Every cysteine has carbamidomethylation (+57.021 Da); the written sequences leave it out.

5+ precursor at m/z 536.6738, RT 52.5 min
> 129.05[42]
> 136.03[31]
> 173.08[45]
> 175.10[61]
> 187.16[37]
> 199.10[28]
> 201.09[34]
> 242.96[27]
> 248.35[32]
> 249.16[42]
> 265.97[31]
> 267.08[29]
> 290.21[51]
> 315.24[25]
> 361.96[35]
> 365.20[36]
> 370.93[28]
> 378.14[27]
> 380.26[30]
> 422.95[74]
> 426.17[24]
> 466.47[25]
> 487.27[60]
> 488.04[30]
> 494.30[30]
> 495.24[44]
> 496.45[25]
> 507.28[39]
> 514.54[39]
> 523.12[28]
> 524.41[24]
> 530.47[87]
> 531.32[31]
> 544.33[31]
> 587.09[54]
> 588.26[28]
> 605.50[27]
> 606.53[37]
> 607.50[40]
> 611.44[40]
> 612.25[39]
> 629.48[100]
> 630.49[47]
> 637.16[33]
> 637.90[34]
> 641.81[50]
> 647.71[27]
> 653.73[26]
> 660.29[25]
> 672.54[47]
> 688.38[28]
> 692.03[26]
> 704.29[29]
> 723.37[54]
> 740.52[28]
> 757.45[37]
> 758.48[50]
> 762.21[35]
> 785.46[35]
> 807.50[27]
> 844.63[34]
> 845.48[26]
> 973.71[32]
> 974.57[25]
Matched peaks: [(175.10, "y1 +R"), (530.47, "y4 +NKL"), (629.48, "y5 +V"), (315.24, "y5(2+)"), (757.45, "y6 +Q"), (844.63, "y7 +S"), (973.71, "y8 +E"), (523.12, "y9(2+) +A"), (637.16, "y11(2+) +DI"), (672.54, "y12(2+) +A"), (653.73, "y17(3+)"), (692.03, "y18(3+) +D"), (365.20, "b3 +VQH"), (494.30, "b4 +E"), (607.50, "b5 +L"), (361.96, "b6(2+) +D"), (426.17, "b7(2+) +E"), (762.21, "b13(2+)"), (611.44, "y5-H2O"), (740.52, "y6-NH3"), (660.29, "b11-NH3(2+) or b11-H2O(2+)"), (704.29, "b12(2+) or b6-H2O"), (531.32, "y4 iso1"), (630.49, "y5 iso1"), (974.57, "y8 iso1")]
Proposed peptide: VQHELDEAEERADIAESQVNKLR (almost certain, 99%)
Molecular formula: C111H183N35O42
Monoisotopic mass: 2678.3260 Da
Bonds covered: 15 of 22

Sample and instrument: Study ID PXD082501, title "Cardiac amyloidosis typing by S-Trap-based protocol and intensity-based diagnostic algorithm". The sample is from Homo sapiens. Sample details: material: endomyocardial biopsy, amyloid-rich microdissected area; clinical group: cardiac amyloidosis; extract: S-Trap tryptic digest. The digestion used trypsin. Run on Orbitrap Fusion, fragmented with HCD. Fragment tolerance: 0.5 m/z.